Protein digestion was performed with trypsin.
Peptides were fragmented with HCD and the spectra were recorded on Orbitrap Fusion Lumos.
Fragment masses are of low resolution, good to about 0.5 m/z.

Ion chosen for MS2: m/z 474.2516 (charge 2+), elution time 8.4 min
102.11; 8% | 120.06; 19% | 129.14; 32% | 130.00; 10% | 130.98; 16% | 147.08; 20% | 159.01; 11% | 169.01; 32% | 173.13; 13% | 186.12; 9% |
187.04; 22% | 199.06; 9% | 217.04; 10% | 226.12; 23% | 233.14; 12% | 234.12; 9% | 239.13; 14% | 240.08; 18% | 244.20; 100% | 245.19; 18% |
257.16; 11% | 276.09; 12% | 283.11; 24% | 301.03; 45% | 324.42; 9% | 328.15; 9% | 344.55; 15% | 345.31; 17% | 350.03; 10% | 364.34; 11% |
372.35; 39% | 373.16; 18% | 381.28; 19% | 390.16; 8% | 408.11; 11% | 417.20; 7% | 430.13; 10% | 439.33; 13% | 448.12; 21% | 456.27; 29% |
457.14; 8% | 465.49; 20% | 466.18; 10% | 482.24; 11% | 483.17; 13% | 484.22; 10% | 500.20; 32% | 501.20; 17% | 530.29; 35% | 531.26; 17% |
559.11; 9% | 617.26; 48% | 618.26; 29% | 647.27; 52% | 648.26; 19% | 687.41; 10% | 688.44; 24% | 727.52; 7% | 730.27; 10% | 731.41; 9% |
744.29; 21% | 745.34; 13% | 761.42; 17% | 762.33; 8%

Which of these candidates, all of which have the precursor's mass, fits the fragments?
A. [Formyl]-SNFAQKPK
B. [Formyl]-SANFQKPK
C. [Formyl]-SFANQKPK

Option: B; peptide: [Formyl]-SANFQKPK.

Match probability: 85%
Peak assignments:
m/z 120.06: Imm-F
m/z 129.14: y1-H2O
m/z 147.08: y1
m/z 159.01: a2
m/z 169.01: b2-H2O
m/z 187.04: b2
m/z 226.12: y2-H2O
m/z 244.20: y2
m/z 283.11: b3-H2O
m/z 301.03: b3
m/z 372.35: y3
m/z 381.28: y6 2+
m/z 417.20: y7 2+
m/z 430.13: b4-H2O
m/z 448.12: b4
m/z 465.49: precursor-H2O 2+
m/z 500.20: y4
m/z 559.11: b5-NH3
m/z 647.27: y5
m/z 648.26: y5 M+1
m/z 761.42: y6
m/z 762.33: y6 M+1